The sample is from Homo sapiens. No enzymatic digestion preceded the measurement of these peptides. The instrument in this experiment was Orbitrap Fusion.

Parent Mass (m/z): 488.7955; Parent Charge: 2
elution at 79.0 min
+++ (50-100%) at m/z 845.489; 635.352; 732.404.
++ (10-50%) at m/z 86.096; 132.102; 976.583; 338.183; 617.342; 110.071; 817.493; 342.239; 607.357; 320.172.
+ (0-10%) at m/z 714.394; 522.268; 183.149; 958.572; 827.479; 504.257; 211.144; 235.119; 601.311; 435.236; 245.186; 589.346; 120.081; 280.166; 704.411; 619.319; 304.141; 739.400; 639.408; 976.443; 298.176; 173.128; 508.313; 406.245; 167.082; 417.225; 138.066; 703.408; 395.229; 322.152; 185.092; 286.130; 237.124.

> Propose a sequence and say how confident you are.
SLHPSLPLL 0.99

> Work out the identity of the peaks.
mz,ion
845.489,b8
635.352,b6
732.404,b7
86.096,imm. L/I
132.102,y1
976.583,p
338.183,b3
617.342,b6-18
110.071,imm. H
817.493,a8
342.239,y3
607.357,a6
320.172,b3-18
714.394,b7-18
522.268,b5
183.149,int(LP-28)
827.479,b8-18
504.257,b5-18
211.144,int(LP)
235.119,int(HP)
435.236,b4
245.186,y2
280.166,int(PSL-18)
704.411,a7
304.141,int(HPS-18)
639.408,y6
298.176,int(PSL)
173.128,a2
508.313,int(PSLPL)
167.082,int(PS-18)
417.225,b4-18
395.229,int(PSLP)
322.152,int(HPS)
185.092,int(PS)

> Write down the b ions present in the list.
b3, b4, b5, b6, b7 and b8.

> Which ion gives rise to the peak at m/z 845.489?
m/z 845.489 is b8: the first 8 residues (SLHPSLPL), charge 1+.